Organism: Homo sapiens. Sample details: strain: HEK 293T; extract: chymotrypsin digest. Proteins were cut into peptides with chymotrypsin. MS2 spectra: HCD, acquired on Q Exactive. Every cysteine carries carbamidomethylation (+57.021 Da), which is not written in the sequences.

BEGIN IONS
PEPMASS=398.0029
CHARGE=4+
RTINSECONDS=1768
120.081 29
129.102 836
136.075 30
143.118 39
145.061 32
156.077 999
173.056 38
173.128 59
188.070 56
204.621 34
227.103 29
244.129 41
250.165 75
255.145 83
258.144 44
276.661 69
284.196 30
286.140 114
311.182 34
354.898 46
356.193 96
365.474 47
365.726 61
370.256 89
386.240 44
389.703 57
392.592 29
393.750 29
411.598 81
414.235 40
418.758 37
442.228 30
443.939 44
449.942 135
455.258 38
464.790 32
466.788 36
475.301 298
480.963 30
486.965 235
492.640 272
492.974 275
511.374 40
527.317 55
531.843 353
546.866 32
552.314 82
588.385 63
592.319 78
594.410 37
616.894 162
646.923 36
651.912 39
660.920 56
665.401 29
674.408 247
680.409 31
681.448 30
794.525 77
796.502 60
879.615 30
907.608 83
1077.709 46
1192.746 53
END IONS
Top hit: IKDGLIIRKPVTVH (99%)
Calculated monoisotopic mass: 1587.9824 Da
Error: +0.0 ppm
Intensity explained: 61%
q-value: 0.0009
Source protein: Large ribosomal subunit protein eL19 (RPL19, P84098)
Residues: 45-58
Species: Homo sapiens
Neutral mass: 1587.982 Da
Cleavage: one end was not made by the enzyme
Peak assignments:
- 156.077: y1
- 531.843: y9²⁺
- 475.301: y8²⁺
- 492.974: y13³⁺ isotope
- 492.640: y13³⁺
- 674.408: y12²⁺
- 616.894: y11²⁺
- 449.942: y12³⁺
- 286.140: int DGL
- 356.193: y3
- 255.145: y2
- 552.314: y5
- 411.598: y11³⁺
- 276.661: y5²⁺
- 588.385: y10²⁺
- 527.317: b5
- 354.898: y9³⁺
- 386.240: a4
- 244.129: int KD
- 414.235: b4
- 511.374: int IIRK
- 173.056: int DG
- 455.258: y4
- 418.758: y7²⁺
- 466.788: y8-NH3²⁺
- 145.061: int DG-CO
- 680.409: y6
- 284.196: int GLI
- 665.401: y12-H2O²⁺
- 392.592: y10³⁺
- 393.750: p-NH3⁴⁺